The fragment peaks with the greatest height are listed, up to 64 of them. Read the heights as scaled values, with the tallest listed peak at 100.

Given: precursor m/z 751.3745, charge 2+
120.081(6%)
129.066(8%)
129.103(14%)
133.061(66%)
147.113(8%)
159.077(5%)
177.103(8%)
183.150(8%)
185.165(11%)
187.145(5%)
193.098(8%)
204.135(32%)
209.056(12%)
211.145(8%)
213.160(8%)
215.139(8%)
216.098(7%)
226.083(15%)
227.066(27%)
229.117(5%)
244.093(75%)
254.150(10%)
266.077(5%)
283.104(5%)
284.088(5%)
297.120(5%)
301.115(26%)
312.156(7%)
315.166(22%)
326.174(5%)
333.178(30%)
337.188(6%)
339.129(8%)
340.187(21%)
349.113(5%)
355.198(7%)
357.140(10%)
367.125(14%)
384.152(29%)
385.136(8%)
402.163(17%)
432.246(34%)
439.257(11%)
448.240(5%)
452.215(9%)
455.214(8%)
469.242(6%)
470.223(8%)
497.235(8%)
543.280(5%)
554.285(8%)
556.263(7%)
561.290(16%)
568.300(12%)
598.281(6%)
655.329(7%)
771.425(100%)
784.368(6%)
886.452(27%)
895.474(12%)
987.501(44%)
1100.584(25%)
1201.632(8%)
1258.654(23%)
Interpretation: DQGTLTDPLEVEGK
Match probability: 99%
Other candidates: none in contention
PTMs: none; Formula: C63H104N16O26; Monoisotopic mass: 1500.7308 Da; Intensity explained: 72%; Backbone bonds with an ion: 11 of 13; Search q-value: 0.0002; Observed mass: 1500.734 Da; Residues whose order the peaks leave open: D1-Q2, P8-L9
Fragment annotation:
y1 147.113
y2 204.135
y3 333.178
y4 432.246
y5 561.290
y7 771.425
y8 886.452
y9 987.501
y10 1100.584
y11 1201.632
y12 1258.654
b2 244.093
b3 301.115
b4 402.163
y1-H2O 129.103
y3-H2O 315.166
y5-H2O 543.280
b2-H2O 226.083
b2-NH3 227.066
b3-H2O 283.104
b3-NH3 284.088
b4-H2O 384.152
b4-NH3 385.136
b5-H2O 497.235
b6-H2O 598.281
a2 216.098
int(GT) 159.077
int(PL-CO) 183.150
int(TL-CO) 187.145
int(PL) 211.145
int(TL) 215.139
int(EV) 229.117
int(DPL) 326.174
int(PLE) 340.187
int(PLEV) 439.257
int(DPLE) 455.214
int(PLEVE) 568.300

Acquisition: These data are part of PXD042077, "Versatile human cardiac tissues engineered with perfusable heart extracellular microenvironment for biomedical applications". Taxon: Sus scrofa domesticus. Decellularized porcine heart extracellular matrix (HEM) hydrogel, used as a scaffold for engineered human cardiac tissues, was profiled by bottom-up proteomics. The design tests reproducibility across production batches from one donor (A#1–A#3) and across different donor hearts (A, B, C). Sample details: material: decellularized heart extracellular matrix hydrogel. The proteins underwent trypsin digestion. Acquisition: HCD on Q Exactive HF.